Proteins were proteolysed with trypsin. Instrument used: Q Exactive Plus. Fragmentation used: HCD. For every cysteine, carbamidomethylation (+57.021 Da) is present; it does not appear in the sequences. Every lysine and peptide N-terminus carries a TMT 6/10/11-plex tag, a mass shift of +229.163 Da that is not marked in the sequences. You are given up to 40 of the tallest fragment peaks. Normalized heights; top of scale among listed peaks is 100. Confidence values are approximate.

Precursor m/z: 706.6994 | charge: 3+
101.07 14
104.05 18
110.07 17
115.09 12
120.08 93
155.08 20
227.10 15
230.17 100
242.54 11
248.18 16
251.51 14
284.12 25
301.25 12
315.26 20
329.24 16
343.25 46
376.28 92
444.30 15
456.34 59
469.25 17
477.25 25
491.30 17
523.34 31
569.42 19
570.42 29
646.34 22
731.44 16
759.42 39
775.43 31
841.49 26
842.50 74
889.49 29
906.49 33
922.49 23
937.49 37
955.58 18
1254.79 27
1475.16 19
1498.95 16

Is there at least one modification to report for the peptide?
Yes. To report: oxidation on M7.

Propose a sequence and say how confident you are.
{"VMEGIFM(+15.99)QPGEMFK": 0.95}

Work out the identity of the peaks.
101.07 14 Imm-Q
104.05 18 Imm-M
110.07 17 unassigned
115.09 12 unassigned
120.08 93 Imm-F
155.08 20 unassigned
227.10 15 unassigned
230.17 100 tag ion
242.54 11 unassigned
248.18 16 unassigned
251.51 14 unassigned
284.12 25 internal PGE
301.25 12 a(1)
315.26 20 unassigned
329.24 16 b(1)
343.25 46 unassigned
376.28 92 y(1)
444.30 15 unassigned
456.34 59 unassigned
469.25 17 y(6) 2+
477.25 25 unassigned
491.30 17 unassigned
523.34 31 y(2)
569.42 19 unassigned
570.42 29 unassigned
646.34 22 b(4)
731.44 16 unassigned
759.42 39 b(5)
775.43 31 unassigned
841.49 26 unassigned
842.50 74 unassigned
889.49 29 unassigned
906.49 33 b(6)
922.49 23 unassigned
937.49 37 y(6)
955.58 18 unassigned
1254.79 27 unassigned
1475.16 19 unassigned
1498.95 16 unassigned

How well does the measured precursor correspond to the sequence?
The computed m/z is 706.6995; the error is therefore -0.1 ppm.

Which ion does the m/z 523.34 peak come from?
Peak m/z 523.34 -> y(2): the last 2 residues (FK), charge 1+.

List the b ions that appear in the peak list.
b1, b4, b5 and b6.

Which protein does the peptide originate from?
Stromal cell derived factor 2 (SDF2, A0A8V1AIS1), residues 237 to 250.